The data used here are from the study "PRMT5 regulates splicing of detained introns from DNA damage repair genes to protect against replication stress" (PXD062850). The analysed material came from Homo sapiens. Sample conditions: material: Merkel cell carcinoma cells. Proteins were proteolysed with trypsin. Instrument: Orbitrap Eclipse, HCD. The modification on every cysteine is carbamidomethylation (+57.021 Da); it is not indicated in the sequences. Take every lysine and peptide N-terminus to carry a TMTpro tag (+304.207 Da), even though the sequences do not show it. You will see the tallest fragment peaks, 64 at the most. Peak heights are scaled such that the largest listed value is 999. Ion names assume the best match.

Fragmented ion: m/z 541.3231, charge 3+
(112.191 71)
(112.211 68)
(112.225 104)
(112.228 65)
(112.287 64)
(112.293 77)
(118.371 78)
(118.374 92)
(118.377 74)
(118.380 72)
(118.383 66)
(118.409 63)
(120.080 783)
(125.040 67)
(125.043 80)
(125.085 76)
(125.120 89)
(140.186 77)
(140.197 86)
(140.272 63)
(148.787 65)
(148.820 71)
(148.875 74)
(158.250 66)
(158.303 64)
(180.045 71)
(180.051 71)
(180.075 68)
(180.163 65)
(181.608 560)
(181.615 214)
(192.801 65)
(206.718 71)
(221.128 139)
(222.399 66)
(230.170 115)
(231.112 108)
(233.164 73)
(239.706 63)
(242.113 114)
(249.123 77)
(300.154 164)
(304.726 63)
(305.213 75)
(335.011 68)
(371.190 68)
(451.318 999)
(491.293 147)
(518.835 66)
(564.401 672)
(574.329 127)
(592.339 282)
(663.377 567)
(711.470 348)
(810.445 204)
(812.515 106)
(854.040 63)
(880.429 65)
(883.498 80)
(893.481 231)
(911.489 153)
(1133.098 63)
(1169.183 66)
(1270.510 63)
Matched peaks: y1 = 451.318, y2 = 564.401, y3 = 711.470, y4 = 812.515, b1 = 491.293, b2 = 592.339, b3 = 663.377, b4 = 810.445, b5 = 911.489, b2-H2O = 574.329, b5-H2O = 893.481, a5 = 883.498, internal FT-CO = 221.128, internal FT-H2O = 231.112, internal FT = 249.123, Imm-F = 120.080, cleaved tag = 305.213
Suggested sequence: WTAFTFLK
P(correct): 99%
Competing matches: none in contention
Formula: C68[13C]14H122N12[15N]4O17
Error: -3.1 ppm
Intensity explained: 55%
Taxon: Homo sapiens
Observed mass: 1620.947 Da
Stretches of unproven order: none